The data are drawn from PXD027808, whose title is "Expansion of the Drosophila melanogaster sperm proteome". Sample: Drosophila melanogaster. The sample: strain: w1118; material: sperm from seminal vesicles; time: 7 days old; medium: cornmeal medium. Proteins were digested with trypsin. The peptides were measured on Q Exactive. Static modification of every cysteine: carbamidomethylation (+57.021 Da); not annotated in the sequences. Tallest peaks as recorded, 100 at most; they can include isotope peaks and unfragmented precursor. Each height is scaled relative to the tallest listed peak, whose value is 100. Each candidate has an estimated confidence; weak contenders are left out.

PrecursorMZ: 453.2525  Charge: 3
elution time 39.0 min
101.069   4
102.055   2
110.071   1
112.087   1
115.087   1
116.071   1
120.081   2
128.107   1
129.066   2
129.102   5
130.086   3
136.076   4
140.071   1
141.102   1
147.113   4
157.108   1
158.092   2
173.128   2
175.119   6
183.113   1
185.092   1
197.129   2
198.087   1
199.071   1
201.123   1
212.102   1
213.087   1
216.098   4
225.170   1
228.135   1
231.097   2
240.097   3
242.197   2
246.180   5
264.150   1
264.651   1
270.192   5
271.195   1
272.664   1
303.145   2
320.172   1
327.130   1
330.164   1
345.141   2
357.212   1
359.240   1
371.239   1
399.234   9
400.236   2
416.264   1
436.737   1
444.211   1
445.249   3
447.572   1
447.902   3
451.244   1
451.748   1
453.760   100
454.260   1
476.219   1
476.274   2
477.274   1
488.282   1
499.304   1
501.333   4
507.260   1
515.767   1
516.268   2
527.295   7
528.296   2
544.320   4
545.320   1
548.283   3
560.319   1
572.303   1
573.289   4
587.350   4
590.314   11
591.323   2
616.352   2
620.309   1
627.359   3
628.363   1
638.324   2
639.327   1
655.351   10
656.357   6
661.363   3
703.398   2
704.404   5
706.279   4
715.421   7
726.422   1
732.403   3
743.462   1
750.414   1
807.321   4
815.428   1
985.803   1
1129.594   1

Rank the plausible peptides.
RIEQQINTEVK
How sure: almost certain, 99%

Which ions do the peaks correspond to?
y5 = 590.314, b5 = 655.351, b3 = 399.234, b4 = 527.295, b5 13C = 656.357, b2 = 270.192, y1-H2O = 129.102, y2 = 246.180, y5-NH3 = 573.289, y1 = 147.113, a5 = 627.359, y1-NH3 = 130.086, y5 13C = 591.323, b4 13C = 528.296, y6 = 703.398, int. NTE = 345.141, b3 13C = 400.236, imm. E = 102.055, y4 = 476.274, a2 = 242.197, b5-NH3 = 638.324, imm. R-NH3 = 112.087, b4++ = 264.150, int. NTE-H2O = 327.130, a5 13C = 628.363, b5-NH3 13C = 639.327, y3-H2O = 357.212, y5-H2O = 572.303, int. NTEV = 444.211, y4 13C = 477.274, b2 13C = 271.195, a3 = 371.239, p-NH3+++ = 447.572, int. TEV = 330.164

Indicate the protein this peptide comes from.
AT20528p (CG3213, A9UN17), residues 469 to 479 (shared; other genes: 1).